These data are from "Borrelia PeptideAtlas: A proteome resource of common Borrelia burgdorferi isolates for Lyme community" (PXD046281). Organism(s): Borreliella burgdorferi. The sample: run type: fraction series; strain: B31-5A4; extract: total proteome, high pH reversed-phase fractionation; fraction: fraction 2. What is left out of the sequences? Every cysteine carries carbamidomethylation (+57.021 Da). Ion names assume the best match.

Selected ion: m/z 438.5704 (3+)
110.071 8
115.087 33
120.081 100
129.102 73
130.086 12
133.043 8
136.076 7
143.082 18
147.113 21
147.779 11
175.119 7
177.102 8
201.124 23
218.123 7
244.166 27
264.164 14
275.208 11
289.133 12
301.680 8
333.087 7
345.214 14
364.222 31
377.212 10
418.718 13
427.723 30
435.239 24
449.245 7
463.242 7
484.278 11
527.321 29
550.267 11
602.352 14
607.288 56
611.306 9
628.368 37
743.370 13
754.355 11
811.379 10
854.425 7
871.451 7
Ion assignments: no assignments
Putative peptide: unknown
Neutral mass: 1312.689 Da